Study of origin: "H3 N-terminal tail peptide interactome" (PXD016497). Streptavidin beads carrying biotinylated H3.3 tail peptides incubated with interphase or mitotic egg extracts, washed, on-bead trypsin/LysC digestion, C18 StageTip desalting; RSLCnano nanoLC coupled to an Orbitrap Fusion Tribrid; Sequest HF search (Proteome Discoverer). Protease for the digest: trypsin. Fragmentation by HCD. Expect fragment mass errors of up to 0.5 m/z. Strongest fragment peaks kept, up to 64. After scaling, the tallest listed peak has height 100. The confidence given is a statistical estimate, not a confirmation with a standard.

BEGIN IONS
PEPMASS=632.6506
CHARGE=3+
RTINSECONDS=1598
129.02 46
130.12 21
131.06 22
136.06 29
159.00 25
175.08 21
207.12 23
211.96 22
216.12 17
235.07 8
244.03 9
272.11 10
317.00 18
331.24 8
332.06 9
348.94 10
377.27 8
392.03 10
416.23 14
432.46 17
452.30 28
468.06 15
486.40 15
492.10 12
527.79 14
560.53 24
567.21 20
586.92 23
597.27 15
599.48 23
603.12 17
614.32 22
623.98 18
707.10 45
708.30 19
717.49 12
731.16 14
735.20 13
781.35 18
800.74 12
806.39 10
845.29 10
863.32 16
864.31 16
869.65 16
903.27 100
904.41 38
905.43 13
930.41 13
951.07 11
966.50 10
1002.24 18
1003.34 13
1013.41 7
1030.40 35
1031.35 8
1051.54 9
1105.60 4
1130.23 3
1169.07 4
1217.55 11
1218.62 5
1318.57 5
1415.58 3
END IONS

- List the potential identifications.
  ASASNFTSKVPVTNDETK
How sure: near certain
Competing matches: nothing close

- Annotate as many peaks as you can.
  492.10 y4, 707.10 y6, 806.39 y7, 903.27 y8, 452.30 y8++, 1002.24 y9, 1130.23 y10, 1217.55 y11, 1318.57 y12, 869.65 y16++, 159.00 b2, 317.00 b4, 129.02 y1-H2O, 781.35 y14-H2O++, 211.96 b3-H2O, 131.06 a2, 708.30 y6 13C, 904.41 y8 13C, 1003.34 y9 13C, 1218.62 y11 13C

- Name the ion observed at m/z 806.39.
  At m/z 806.39: y7, corresponding to the last 7 residues (VTNDETK), charge 1+.